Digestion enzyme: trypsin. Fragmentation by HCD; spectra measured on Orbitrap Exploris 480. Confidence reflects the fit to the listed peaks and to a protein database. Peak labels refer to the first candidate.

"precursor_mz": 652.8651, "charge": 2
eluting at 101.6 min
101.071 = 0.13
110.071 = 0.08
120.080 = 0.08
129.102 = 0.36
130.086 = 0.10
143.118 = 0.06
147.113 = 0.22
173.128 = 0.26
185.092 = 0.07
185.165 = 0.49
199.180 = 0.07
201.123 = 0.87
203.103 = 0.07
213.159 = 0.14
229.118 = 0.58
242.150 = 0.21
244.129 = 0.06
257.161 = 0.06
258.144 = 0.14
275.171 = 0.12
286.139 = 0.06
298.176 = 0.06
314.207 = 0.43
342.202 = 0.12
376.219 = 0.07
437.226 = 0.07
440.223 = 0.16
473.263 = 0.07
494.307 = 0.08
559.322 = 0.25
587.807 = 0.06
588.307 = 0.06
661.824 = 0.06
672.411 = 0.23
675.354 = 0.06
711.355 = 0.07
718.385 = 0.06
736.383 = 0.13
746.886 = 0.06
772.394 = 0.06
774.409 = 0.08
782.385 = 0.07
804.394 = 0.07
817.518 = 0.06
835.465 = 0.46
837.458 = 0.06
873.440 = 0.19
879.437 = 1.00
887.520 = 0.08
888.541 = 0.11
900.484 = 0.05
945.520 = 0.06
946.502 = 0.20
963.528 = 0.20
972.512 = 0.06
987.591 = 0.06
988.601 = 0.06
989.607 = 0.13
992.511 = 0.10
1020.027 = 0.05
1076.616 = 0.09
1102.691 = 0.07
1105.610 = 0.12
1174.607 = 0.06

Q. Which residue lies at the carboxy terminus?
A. K (lysine).

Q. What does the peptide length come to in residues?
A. 11 residues.

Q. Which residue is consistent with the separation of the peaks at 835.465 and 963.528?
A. Gap 128.063: glutamine (Q), residue mass 128.059.

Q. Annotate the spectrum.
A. 147.113 (y1) | 275.171 (y2) | 559.322 (y5) | 672.411 (y6) | 835.465 (y7) | 963.528 (y8) | 1076.616 (y9) | 229.118 (b2) | 342.202 (b3) | 129.102 (y1-H2O) | 130.086 (y1-NH3) | 257.161 (y2-H2O) | 258.144 (y2-NH3) | 946.502 (y8-NH3) | 201.123 (a2) | 314.207 (a3) | 242.150 (LQ internal) | 101.071 (imm(Q))

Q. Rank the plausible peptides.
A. {"DLLQYLGNLQK": "99%"}
Another precursor seems to contribute: VLNDKFGILDGLM(ox)TTVHSTTATQK (4+, m/z 652.34): 213.159 (b2) | 376.219 (y3) | 736.383 (y7) | 774.409 (b7) | 873.440 (y8) | 972.512 (y9) | 1174.607 (y11)